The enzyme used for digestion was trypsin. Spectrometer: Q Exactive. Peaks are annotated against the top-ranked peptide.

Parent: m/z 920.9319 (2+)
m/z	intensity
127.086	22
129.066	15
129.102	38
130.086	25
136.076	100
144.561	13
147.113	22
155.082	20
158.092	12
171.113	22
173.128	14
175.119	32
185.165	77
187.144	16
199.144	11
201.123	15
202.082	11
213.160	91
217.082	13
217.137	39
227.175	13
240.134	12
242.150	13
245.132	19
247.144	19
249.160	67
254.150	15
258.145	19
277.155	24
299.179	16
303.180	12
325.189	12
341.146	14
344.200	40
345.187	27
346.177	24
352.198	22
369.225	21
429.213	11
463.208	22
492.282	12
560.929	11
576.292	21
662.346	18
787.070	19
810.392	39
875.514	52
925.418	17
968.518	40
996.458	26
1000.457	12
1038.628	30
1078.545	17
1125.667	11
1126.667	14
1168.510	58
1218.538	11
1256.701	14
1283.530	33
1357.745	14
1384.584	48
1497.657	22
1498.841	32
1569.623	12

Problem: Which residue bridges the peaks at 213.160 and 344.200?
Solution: Gap: 131.040 | Match: methionine (M) | Residue mass: 131.040

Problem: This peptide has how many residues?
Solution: 16 residues.

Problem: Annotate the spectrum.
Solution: y1-NH3 at 158.092, y1 at 175.119, a2 at 185.165, b2 at 213.160, y2 at 303.180, b3 at 344.200, int. MLT at 346.177, y3 at 463.208, y4 at 576.292, y6 at 810.392, y7 at 925.418, y8 at 996.458, y10 at 1168.510, y11 at 1283.530, y12 at 1384.584, y13 at 1497.657

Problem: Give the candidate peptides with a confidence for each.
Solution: {"VLMLTDGDADSFLC[Carbamidomethyl]QR": "confident"}

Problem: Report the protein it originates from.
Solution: Spermatogenesis associated 20 (spata20, A0A8C4F973), residues 758 to 773.